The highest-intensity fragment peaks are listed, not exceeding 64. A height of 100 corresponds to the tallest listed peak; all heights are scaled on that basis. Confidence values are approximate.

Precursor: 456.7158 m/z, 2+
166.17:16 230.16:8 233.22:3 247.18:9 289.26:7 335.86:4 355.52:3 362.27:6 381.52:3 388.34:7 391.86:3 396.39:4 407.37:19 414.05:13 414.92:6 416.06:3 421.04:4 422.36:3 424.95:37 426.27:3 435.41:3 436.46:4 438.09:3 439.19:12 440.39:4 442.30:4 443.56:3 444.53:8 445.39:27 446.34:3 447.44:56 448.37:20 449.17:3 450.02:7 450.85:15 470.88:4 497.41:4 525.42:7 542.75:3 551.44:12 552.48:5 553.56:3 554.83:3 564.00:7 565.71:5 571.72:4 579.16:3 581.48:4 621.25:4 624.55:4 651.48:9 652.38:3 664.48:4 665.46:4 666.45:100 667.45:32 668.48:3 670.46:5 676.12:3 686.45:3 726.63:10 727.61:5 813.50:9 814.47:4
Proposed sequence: VM(ox)DYVNR
Conf.: firm
Alternative assignments: none in contention
PTMs: oxidation on M2 | Backbone bonds with an ion: 5 of 6 | Precursor neutral mass: 911.417 Da | Order taken from the database: N6-R7
Annotated peaks: 247.18 (b2) | 289.26 (y2) | 362.27 (b3) | 388.34 (y3) | 407.37 (y6++) | 447.44 (precursor-H2O++) | 525.42 (b4) | 551.44 (y4) | 552.48 (y4 M+1) | 666.45 (y5) | 667.45 (y5 M+1) | 813.50 (y6) | 814.47 (y6 M+1)

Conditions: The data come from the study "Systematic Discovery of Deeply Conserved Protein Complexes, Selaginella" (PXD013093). Sample organism: Selaginella moellendorffii. Experimental condition: run type: fraction series; material: green tissue; extract: native protein extract, size exclusion chromatography; fraction: SEC fraction 05. The proteins underwent trypsin digestion. For these measurements the instrument was Orbitrap Fusion Lumos. Expect fragment mass errors of up to 0.5 m/z.